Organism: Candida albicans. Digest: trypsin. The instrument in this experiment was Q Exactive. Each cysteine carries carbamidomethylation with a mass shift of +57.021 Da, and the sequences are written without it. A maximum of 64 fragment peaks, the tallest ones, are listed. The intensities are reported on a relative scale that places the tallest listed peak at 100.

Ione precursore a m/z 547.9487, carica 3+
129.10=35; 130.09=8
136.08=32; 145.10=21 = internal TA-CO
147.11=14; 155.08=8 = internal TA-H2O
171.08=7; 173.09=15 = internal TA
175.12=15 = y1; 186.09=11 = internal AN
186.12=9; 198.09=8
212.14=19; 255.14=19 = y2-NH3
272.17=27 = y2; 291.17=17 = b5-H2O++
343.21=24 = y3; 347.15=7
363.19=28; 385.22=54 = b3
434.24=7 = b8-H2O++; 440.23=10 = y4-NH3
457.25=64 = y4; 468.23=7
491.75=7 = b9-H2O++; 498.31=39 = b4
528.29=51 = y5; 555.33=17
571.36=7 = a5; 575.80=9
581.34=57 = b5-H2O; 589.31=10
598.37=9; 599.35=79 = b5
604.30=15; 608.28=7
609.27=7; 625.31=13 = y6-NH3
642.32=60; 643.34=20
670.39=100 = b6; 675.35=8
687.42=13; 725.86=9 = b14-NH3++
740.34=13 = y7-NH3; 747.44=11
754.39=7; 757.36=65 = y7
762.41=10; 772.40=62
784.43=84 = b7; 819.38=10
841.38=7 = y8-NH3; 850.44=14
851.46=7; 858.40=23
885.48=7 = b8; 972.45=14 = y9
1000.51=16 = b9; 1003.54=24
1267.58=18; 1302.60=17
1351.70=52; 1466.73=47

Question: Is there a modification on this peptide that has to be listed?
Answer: Negative.

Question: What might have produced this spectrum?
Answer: RIDLTANTDNANAPR (99%)